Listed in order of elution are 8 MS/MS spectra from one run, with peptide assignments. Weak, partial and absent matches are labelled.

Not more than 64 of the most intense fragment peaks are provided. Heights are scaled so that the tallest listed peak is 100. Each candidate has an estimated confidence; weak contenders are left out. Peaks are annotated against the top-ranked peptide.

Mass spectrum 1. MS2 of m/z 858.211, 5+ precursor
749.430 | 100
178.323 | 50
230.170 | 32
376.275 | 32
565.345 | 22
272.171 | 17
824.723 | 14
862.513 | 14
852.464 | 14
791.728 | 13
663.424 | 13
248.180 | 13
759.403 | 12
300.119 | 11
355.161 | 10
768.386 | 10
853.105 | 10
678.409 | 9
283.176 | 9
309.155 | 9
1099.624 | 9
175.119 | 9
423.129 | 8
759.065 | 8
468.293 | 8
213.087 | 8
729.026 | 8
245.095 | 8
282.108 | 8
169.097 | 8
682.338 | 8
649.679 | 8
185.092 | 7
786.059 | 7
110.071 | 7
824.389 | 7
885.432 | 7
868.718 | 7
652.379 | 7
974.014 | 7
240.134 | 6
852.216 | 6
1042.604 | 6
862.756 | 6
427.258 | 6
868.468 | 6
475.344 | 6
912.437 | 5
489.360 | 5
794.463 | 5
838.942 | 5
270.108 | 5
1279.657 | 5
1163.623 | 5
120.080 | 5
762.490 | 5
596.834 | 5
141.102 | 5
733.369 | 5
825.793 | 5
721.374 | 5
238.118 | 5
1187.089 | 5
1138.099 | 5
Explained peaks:
- 175.119: y1+ +R
- 272.171: y2+ +P
- 468.293: y4+ +PV
- 565.345: y5+ +P
- 283.176: y5++
- 652.379: y6+ +S
- 749.430: y7+ +P
- 862.513: y8+ +L
- 1163.623: y11+ +GPM[Oxidation]
- 1042.604: y10-CH4SO+
- 1099.624: y11-CH4SO+
- 427.258: b6-H3PO4++
- 1187.089: b20-NH3++
- 240.134: int. PAA
- 270.108: int. DGP
- 355.161: int. PAAD
- 110.071: H immonium
- 230.170: cleaved tag
Peptide call: [TMT6plex]-S[Phospho]PLRTSLSSLRSEHSNGTVAPDS[Phospho]PAADGPM[Oxidation]LPSPPVPR isolated at M+1, 0.25; else [TMT6plex]-S[Phospho]PLRT[Phospho]SLSSLRSEHSN[Deamidated]GTVAPDSPAADGPM[Oxidation]LPSPPVPR, 0.10; else [TMT6plex]-S[Phospho]PLRTSLSSLRSEHS[Phospho]NGTVAPDSPAADGPM[Oxidation]LPSPPVPR isolated at M+1, 0.10; else [TMT6plex]-S[Phospho]PLRTSLSSLRS[Phospho]EHSNGTVAPDSPAADGPM[Oxidation]LPSPPVPR isolated at M+1, 0.10; else other, 0.45
Precursor neutral mass: 4286.019 Da (M+1 peak)

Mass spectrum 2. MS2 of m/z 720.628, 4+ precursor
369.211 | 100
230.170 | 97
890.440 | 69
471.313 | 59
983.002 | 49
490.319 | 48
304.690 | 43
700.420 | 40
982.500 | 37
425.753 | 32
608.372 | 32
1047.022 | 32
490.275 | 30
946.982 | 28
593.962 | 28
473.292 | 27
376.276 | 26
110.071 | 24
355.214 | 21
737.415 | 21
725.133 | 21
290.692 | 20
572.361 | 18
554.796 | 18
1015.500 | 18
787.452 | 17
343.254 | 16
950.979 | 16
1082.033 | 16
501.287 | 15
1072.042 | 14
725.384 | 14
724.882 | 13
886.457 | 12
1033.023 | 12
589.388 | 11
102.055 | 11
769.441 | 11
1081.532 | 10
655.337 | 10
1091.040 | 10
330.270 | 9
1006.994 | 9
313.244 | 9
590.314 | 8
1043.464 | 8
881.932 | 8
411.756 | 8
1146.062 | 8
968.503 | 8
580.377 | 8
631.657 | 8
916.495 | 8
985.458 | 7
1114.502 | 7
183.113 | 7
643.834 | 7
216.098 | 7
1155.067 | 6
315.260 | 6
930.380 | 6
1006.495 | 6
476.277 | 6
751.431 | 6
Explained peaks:
- 376.276: y1+ +K[TMT6plex]
- 490.319: y2+ +N
- 589.388: y3+ +V
- 700.420: y4+ +Q[Ammonia-loss]
- 787.452: y5+ +S
- 916.495: y6+ +E
- 886.457: y14++
- 950.979: y15++ +E
- 1015.500: y16++ +E
- 1072.042: y17++ +L
- 343.254: b1+ +[TMT6plex]-I
- 471.313: b2+ +Q
- 608.372: b3+ +H
- 304.690: b3++
- 737.415: b4+ +E
- 369.211: b4++
- 425.753: b5++ +L
- 490.275: b6++ +E
- 554.796: b7++ +E
- 590.314: b8++ +A
- 890.440: b13++
- 593.962: b13+++
- 946.982: b14++ +I
- 631.657: b14+++
- 982.500: b15++ +A
- 655.337: b15+++
- 1047.022: b16++ +E
- 1146.062: b18++ +SQ[Ammonia-loss]
- 473.292: y2-NH3+
- 572.361: y3-NH3+
- 769.441: y5-H2O+
- 1006.495: y16-H2O++
- 1006.994: y16-NH3++
- 881.932: b13-NH3++
- 1081.532: b17-H2O++
- 1082.033: b17-NH3++
- 315.260: a1+
- 580.377: a3+
- 102.055: E immonium
- 110.071: H immonium
- 230.170: cleaved tag
- 983.002: b15++ 13C
Peptide call: [TMT6plex]-IQHELEEAEERADIAESQ[Ammonia-loss]VNK[TMT6plex], 0.35; else [TMT6plex]-LQHELEEAEERADIAESQ[Ammonia-loss]VNK[TMT6plex], 0.35; else other, 0.30
The I/L forms fit the peaks equally well.
Precursor neutral mass: 2878.483 Da

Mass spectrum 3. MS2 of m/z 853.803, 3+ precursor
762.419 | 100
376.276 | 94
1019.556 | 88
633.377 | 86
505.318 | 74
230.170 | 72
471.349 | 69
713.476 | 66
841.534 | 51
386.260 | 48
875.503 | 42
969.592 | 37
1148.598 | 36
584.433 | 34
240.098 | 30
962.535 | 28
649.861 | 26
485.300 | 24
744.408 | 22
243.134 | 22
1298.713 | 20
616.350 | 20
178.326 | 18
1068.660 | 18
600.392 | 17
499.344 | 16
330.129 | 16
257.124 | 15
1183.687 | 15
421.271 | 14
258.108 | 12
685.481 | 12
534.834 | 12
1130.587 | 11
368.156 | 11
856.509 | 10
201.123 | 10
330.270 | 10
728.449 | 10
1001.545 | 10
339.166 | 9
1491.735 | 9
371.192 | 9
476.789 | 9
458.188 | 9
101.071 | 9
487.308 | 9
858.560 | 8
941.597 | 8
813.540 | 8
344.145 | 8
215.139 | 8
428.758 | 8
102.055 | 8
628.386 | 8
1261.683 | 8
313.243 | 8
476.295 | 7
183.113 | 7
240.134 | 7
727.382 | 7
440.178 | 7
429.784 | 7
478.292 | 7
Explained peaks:
- 376.276: y1+ +K[TMT6plex]
- 505.318: y2+ +E
- 633.377: y3+ +Q
- 762.419: y4+ +E
- 875.503: y5+ +L
- 962.535: y6+ +S
- 1019.556: y7+ +G
- 1148.598: y8+ +E
- 1261.683: y9+ +L
- 1491.735: y11+ +DD
- 471.349: b2+ +IK[TMT6plex]
- 584.433: b3+ +L
- 713.476: b4+ +E
- 841.534: b5+ +Q
- 421.271: b5++
- 969.592: b6+ +Q
- 485.300: b6++
- 1068.660: b7+ +V
- 534.834: b7++
- 1183.687: b8+ +D
- 1298.713: b9+ +D
- 649.861: b9++
- 487.308: y2-H2O+
- 616.350: y3-NH3+
- 744.408: y4-H2O+
- 1001.545: y7-H2O+
- 1130.587: y8-H2O+
- 476.295: b6-H2O++
- 476.789: b6-NH3++
- 685.481: a4+
- 813.540: a5+
- 941.597: a6+
- 183.113: int. SL-H2O
- 201.123: int. SL
- 215.139: int. LE-CO
- 240.098: int. EQ-H2O
- 243.134: int. LE
- 257.124: int. QQ
- 258.108: int. EQ
- 330.129: int. VDD
- 344.145: int. DDL
- 371.192: int. LEQ
- 458.188: int. QVDD
- 600.392: int. K[TMT6plex]LE
- 728.449: int. K[TMT6plex]LEQ
- 101.071: Q immonium
- 102.055: E immonium
- 230.170: cleaved tag
Peptide call: IK[TMT6plex]LEQQVDDLEGSLEQEK[TMT6plex], 0.95
Elemental formula: C105[13C]8H189N25[15N]2O39; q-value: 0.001; Precursor neutral mass: 2558.387 Da; Stretches of unproven order: I1-K2

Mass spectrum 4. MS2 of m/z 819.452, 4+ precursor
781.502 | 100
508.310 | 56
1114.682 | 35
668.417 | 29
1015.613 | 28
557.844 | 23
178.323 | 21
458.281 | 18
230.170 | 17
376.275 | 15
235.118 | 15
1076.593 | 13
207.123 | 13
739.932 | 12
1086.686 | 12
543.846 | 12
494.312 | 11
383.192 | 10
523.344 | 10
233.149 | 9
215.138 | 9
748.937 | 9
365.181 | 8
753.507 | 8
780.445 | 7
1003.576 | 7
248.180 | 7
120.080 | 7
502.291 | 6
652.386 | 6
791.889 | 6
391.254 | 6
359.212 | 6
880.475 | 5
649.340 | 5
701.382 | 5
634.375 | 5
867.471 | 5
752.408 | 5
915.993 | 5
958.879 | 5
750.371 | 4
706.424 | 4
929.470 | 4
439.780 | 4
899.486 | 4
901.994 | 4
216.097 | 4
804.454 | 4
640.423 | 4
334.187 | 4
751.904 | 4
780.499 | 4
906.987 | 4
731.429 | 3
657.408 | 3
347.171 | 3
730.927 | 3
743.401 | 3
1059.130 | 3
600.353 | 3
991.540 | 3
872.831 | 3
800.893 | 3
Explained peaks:
- 233.149: y2+ +LT
- 359.212: b1+ +[TMT6plex]-E
- 458.281: b2+ +V
- 668.417: b4+ +PL
- 781.502: b5+ +L
- 1015.613: b7+ +PH
- 508.310: b7++
- 1114.682: b8+ +V
- 557.844: b8++
- 804.454: b18+++
- 215.138: y2-H2O+
- 739.932: b12-H3PO4++
- 1059.130: b16-H3PO4++
- 640.423: a4+
- 753.507: a5+
- 1086.686: a8+
- 207.123: int. PH-CO
- 216.097: int. SGA
- 235.118: int. PH
- 334.187: int. PHV
- 657.408: int. PLLPHV
- 230.170: cleaved tag
Peptide call: [TMT6plex]-EVPLLPHVPPTS[Phospho]PPK[TMT6plex]SPVSDTLSGALT, 0.40; else [TMT6plex]-EVPLLPHVPPTSPPK[TMT6plex]S[Phospho]PVSDTLSGALT, 0.30; else [TMT6plex]-EVPLLPHVPPT[Phospho]SPPK[TMT6plex]SPVSDTLSGALT, 0.05; else other, 0.25
Positional isomers that this scan does not fully resolve.
Precursor neutral mass: 3273.779 Da

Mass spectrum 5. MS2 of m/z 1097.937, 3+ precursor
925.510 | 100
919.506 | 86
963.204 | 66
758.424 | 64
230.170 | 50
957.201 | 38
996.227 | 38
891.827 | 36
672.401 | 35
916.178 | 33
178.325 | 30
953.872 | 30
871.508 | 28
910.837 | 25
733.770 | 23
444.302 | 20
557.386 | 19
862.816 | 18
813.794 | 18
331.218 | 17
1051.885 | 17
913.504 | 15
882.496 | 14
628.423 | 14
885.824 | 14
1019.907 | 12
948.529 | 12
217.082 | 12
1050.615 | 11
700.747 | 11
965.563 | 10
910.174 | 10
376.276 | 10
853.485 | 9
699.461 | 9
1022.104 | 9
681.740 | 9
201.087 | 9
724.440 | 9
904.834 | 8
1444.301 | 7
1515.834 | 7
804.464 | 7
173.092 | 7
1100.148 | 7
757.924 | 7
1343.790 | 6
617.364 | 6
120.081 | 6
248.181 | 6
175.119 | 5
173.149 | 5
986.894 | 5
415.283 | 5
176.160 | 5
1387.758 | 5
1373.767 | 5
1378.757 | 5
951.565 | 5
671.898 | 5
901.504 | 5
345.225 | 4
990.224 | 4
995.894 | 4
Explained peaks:
- 331.218: b1+ +[TMT6plex]-T
- 444.302: b2+ +L
- 557.386: b3+ +L
- 628.423: b4+ +A
- 699.461: b5+ +A
- 871.508: b7+ +GD
- 1343.790: b9+ +K[TMT6plex]D
- 672.401: b9++
- 1515.834: b11+ +GD
- 758.424: b11++
- 965.563: b13++ +GK[TMT6plex]
- 1022.104: b14++ +I
- 1050.615: b15++ +G
- 1100.148: b16++ +V
- 1387.758: b21++
- 1444.301: b22++ +L
- 217.082: y2-H2O+
- 1378.757: b21-H2O++
- 120.081: F immonium
- 230.170: cleaved tag
Peptide call: [TMT6plex]-TLLAAGDK[TMT6plex]DGDGK[TMT6plex]IGVEEFS[Dehydrated]TLVAES, 0.50; else [TMT6plex]-TLLAAGDK[TMT6plex]DGDGK[TMT6plex]IGVEEFST[Dehydrated]LVAES, 0.20; else [TMT6plex]-TLLAAGDK[TMT6plex]DGDGK[TMT6plex]IGVE[Dehydrated]EFSTLVAES, 0.05; else [TMT6plex]-TLLAAGDK[TMT6plex]DGDGK[TMT6plex]IGVEE[Dehydrated]FSTLVAES, 0.05
Positional isomers that this scan does not fully resolve.
Precursor neutral mass: 3290.789 Da

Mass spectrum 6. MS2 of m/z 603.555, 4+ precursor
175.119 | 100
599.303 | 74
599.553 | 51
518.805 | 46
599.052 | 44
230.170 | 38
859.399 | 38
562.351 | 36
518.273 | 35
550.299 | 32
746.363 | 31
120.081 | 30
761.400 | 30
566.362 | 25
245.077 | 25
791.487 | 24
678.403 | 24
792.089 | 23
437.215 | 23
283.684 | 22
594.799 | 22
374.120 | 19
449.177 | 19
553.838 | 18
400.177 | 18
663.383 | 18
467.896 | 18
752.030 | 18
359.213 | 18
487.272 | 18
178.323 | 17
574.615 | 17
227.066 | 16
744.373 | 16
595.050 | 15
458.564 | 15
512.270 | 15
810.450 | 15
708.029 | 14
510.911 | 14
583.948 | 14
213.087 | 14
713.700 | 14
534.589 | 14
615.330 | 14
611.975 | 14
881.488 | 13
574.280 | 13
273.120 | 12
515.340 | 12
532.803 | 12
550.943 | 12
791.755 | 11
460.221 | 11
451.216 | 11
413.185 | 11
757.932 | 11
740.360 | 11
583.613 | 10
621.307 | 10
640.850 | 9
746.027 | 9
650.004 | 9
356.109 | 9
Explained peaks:
- 175.119: y1+ +R
- 437.215: y3+ +FD
- 550.299: y4+ +L
- 663.383: y5+ +L
- 810.450: y6+ +F
- 881.488: y7+ +A
- 518.273: y10+++ +FK[TMT6plex]E[Cation:Ca]
- 359.213: b1+ +[TMT6plex]-E
- 487.272: b2+ +Q
- 615.330: b3+ +Q
- 744.373: b4+ +E
- 859.399: b5+ +D
- 273.120: y2-NH3+
- 599.052: precursor-H2O++++
- 599.303: precursor-NH3++++
- 120.081: F immonium
- 230.170: cleaved tag
- 599.553: precursor-NH3++++ 13C
Peptide call: [TMT6plex]-EQQEDFK[TMT6plex]EAFLLFDR, carrying a calcium ion in place of two protons (+37.947 Da) at an undetermined site, 0.90
Precursor neutral mass: 2410.191 Da

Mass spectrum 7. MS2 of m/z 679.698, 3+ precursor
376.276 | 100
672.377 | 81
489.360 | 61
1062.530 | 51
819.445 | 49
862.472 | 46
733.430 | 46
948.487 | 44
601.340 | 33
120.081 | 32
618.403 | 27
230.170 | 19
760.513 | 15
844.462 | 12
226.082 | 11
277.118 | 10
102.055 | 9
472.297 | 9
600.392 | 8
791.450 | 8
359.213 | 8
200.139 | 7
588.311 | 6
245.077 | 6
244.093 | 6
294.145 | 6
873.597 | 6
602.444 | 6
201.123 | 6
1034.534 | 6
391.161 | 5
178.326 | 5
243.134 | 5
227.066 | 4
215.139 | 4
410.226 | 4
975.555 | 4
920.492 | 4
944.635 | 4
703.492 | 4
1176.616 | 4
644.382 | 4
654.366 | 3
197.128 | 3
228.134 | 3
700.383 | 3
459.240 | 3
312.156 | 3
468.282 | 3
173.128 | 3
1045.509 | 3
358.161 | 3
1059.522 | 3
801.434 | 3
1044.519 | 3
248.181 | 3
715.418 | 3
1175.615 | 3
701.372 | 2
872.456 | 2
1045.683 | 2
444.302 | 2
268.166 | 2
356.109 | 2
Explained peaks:
- 376.276: y1+ +K[TMT6plex]
- 489.360: y2+ +I
- 618.403: y3+ +E
- 733.430: y4+ +D
- 862.472: y5+ +E
- 975.555: y6+ +I
- 359.213: b1+ +[TMT6plex]-E
- 472.297: b2+ +L
- 601.340: b3+ +Q[Deamidated]
- 672.377: b4+ +A
- 819.445: b5+ +F
- 948.487: b6+ +E
- 1062.530: b7+ +N
- 1175.615: b8+ +I
- 600.392: y3-H2O+
- 715.418: y4-H2O+
- 844.462: y5-H2O+
- 654.366: b4-H2O+
- 801.434: b5-H2O+
- 1044.519: b7-H2O+
- 1045.509: b7-NH3+
- 444.302: a2+
- 644.382: a4+
- 791.450: a5+
- 920.492: a6+
- 1034.534: a7+
- 200.139: int. NI-CO
- 215.139: int. LQ[Deamidated]-CO
- 226.082: int. EN-H2O
- 227.066: int. ED-H2O
- 228.134: int. NI
- 243.134: int. LQ[Deamidated]
- 244.093: int. EN
- 245.077: int. ED
- 277.118: int. FE
- 358.161: int. IED
- 391.161: int. FEN
- 102.055: E immonium
- 120.081: F immonium
- 230.170: cleaved tag
- 1176.616: b8+ 13C
Peptide call: [TMT6plex]-ELQ[Deamidated]AFENIEDEIK[TMT6plex], 0.99
Elemental formula: C85[13C]8H147N17[15N]2O31; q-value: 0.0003; Precursor neutral mass: 2036.072 Da; Stretches of unproven order: none

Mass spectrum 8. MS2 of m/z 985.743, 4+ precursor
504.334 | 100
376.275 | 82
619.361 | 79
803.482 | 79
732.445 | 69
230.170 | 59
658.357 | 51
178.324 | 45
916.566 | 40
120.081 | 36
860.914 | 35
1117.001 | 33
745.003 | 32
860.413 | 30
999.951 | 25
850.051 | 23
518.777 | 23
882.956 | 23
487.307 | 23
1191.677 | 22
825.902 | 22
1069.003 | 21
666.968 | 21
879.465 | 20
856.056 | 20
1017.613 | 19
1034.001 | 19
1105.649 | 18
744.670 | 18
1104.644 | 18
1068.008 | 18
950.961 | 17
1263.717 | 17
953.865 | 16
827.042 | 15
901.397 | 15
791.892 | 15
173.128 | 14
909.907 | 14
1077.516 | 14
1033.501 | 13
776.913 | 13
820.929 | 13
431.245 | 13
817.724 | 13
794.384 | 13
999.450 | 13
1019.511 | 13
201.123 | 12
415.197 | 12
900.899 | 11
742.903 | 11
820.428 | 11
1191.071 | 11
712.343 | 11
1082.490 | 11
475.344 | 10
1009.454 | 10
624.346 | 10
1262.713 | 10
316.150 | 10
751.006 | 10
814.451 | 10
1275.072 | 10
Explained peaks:
- 376.275: y1+ +K[TMT6plex]
- 504.334: y2+ +Q
- 619.361: y3+ +D
- 732.445: y4+ +L
- 803.482: y5+ +A
- 916.566: y6+ +L
- 1017.613: y7+ +T
- 1104.644: y8+ +S
- 1191.677: y9+ +S
- 1262.713: y10+ +A
- 431.245: b2+ +[TMT6plex]-SN
- 518.777: b7++
- 487.307: y2-NH3+
- 658.357: b10-H3PO4++
- 825.902: b13-H2O++
- 860.413: b14-H3PO4++
- 900.899: b14-NH3++
- 999.450: b16-H2O++
- 1117.001: b18-NH3++
- 173.128: int. SL-CO
- 201.123: int. SL
- 120.081: F immonium
- 230.170: cleaved tag
- 860.914: b14-H3PO4++ 13C
- 901.397: b14-NH3++ 13C
- 999.951: b16-H2O++ 13C
- 1105.649: y8+ 13C
- 1263.717: y10+ 13C
Peptide call: [TMT6plex]-SNPSHQRPLS[Phospho]PASC[Methylthio]PTFSLNSLASSTLALDQK[TMT6plex] isolated at M+1, 0.85; else other, 0.15
Elemental formula: C160[13C]8H275N44[15N]2O56PS2; Precursor neutral mass: 3938.943 Da (M+1 peak); Stretches of unproven order: S1-N2, P3-R7, P8-L22

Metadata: Sampled organism(s): Mus musculus. The study asks how the natural compound Corylin delays aging in mice, using proteome, phosphoproteome and lysine acetylome profiling of quadriceps, kidney and liver from male and female mice. Young, aged, and aged Corylin-treated mice are compared, with samples multiplexed by TMT 10-plex labeling alongside a pooled reference channel. These runs are the phosphoproteome part. The digesting enzyme was trypsin. Measured on Orbitrap Fusion Lumos.